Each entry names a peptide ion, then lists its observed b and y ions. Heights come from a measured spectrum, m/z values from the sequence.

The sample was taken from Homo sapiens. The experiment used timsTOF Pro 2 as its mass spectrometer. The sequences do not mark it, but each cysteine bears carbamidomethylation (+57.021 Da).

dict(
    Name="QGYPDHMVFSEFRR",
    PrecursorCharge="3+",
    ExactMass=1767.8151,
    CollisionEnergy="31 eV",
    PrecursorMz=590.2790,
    peaks={349.1506: (51, "b(3)"), 478.2885: (55, "y(3)"), 604.8033: (51, "y(9)^2+"), 662.3168: (59, "y(10)^2+"), 710.8431: (100, "y(11)^2+"), 792.3748: (73, "y(12)^2+"), 820.8856: (57, "y(13)^2+")}
)

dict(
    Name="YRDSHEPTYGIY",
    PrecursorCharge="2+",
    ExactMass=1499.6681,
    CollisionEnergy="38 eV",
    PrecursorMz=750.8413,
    peaks={295.1652: (83, "y(2)"), 515.2500: (69, "y(4)"), 659.2896: (57, "b(5)"), 713.3505: (68, "y(6)"), 788.3322: (100, "b(6)"), 885.3849: (71, "b(7)"), 1149.4960: (51, "b(9)")}
)

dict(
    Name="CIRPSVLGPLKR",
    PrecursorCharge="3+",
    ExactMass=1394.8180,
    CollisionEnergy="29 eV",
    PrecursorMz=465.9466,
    peaks={342.2318: (46, "y(6)^2+"), 413.7338: (48, "b(7)^2+"), 416.2980: (24, "y(3)"), 430.2231: (74, "b(3)"), 513.3508: (70, "y(4)"), 527.2759: (31, "b(4)"), 570.3722: (100, "y(5)"), 614.3079: (34, "b(5)"), 683.4563: (37, "y(6)"), 713.3763: (75, "b(6)"), 826.4604: (13, "b(7)"), 883.4818: (48, "b(8)")}
)

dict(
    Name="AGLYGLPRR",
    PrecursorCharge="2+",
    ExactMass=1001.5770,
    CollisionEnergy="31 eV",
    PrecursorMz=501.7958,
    peaks={405.2133: (47, "b(4)"), 428.2728: (37, "y(3)"), 462.2347: (36, "b(5)"), 541.3569: (49, "y(4)"), 575.3188: (28, "b(6)"), 598.3784: (78, "y(5)"), 761.4417: (100, "y(6)"), 828.4727: (54, "b(8)"), 874.5258: (24, "y(7)"), 931.5472: (33, "y(8)")}
)

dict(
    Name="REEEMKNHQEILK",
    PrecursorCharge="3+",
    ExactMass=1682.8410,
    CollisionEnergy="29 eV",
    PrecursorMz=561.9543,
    peaks={415.1936: (94, "b(3)"), 527.7404: (100, "b(8)^2+"), 630.3821: (51, "y(5)"), 656.2910: (79, "b(10)^2+"), 675.2767: (78, "b(5)"), 712.8330: (72, "b(11)^2+"), 769.3750: (96, "b(12)^2+"), 803.3716: (32, "b(6)"), 881.4839: (66, "y(7)"), 917.4146: (68, "b(7)")}
)